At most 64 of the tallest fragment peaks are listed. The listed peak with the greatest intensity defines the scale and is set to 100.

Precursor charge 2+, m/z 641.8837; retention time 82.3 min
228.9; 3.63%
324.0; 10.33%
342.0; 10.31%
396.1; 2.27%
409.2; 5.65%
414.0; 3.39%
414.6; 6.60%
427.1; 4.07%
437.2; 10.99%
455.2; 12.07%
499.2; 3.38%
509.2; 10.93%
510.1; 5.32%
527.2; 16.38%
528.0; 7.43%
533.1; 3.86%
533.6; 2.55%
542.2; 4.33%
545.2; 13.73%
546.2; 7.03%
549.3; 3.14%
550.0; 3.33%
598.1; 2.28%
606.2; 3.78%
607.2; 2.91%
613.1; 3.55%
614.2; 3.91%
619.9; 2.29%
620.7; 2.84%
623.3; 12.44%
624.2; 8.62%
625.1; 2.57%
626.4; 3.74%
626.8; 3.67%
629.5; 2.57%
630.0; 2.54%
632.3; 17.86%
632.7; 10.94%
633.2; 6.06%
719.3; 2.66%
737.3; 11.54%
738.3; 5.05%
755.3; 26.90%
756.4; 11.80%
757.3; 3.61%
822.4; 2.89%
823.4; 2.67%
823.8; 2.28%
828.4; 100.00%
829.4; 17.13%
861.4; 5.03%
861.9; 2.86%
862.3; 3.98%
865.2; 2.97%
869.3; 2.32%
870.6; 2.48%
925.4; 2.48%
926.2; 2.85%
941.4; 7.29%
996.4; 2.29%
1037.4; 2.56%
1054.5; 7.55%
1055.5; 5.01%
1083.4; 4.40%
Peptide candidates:
- EVLLPTGLVDVK	0.85
- ALTAGLPIPPGFK selected as M+1	0.05
The evidence is split between these peptides.
Mods: none
Molecular formula: C59H103N13O18
Explained intensity: 42%
Cleavages seen: 4 of 11
Measured neutral mass: 1281.753 Da
Residues the ladder does not order: E1-V2, P5-D10, V11-K12
Fragment ions under the best match: b3-H2O 324.0 | b3 342.0 | y8 2+ 414.6 | a4 427.1 | b4-H2O 437.2 | b4 455.2 | precursor-H2O 2+ 632.7 | y8 828.4 | y8 13C 829.4 | y9 941.4 | b10 1037.4 | y10 1054.5 | y10 13C 1055.5

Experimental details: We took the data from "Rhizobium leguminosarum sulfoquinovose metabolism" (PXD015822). Material from Rhizobium cf. leguminosarum was analysed. Sample conditions: material: whole cell lysate; treatment: sulfoquinovose. Digestion protease: trypsin. MS instrument: LTQ Orbitrap Elite | fragmentation: CID. MS2 resolution: low (0.5 m/z tolerance).